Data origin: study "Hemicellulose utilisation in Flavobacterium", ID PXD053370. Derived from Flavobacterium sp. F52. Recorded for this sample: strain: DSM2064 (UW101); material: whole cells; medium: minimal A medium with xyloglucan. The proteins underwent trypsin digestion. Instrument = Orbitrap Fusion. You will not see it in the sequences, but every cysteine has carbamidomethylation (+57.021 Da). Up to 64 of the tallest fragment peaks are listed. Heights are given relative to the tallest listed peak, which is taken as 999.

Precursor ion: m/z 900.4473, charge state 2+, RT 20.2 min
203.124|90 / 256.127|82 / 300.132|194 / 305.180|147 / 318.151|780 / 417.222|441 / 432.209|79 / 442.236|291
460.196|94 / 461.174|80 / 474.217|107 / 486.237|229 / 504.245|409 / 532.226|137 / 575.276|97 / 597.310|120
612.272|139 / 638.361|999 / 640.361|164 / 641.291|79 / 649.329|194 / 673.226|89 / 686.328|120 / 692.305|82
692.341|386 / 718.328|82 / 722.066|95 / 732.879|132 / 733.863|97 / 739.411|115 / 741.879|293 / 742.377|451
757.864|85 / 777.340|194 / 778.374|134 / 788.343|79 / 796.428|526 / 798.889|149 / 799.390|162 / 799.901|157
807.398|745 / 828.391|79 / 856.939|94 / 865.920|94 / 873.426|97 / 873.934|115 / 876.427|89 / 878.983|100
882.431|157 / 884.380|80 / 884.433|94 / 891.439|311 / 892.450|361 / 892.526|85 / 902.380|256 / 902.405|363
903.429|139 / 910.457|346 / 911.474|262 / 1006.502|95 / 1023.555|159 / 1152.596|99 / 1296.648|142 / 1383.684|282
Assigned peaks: 305.180 [y3 +ASK] | 442.236 [y4 +H] | 638.361 [y6 +PV] | 739.411 [y7 +T] | 796.428 [y8 +G] | 910.457 [y9 +N] | 1023.555 [y10 +I] | 1152.596 [y11 +E] | 1296.648 [y13 +SG] | 1383.684 [y14 +S] | 692.341 [y14^2] | 741.879 [y15^2 +V] | 807.398 [y16^2 +M] | 856.939 [y17^2 +V] | 318.151 [b3 +SVM] | 417.222 [b4 +V] | 504.245 [b5 +S] | 777.340 [b8 +SGE] | 892.450 [y9-18] | 732.879 [y15-18^2] | 798.889 [y16-17^2] | 486.237 [b5-18] | 891.439 [precursor-18^2] | 256.127 [GTP internal] | 742.377 [y15^2 13C] | 799.390 [y16-17^2 13C]
Leading candidate: SVMVSSGEINGTPVHASK 99%
Formula: C75H126N22O27S | Calculated mass: 1798.8883 Da | Precursor mass error: -4.6 ppm | Backbone bonds with an ion: 13 of 17 | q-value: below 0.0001 | Observed mass: 1798.880 Da | Order not fixed by the main ion series: S6-G7, P13-V14, A16-K18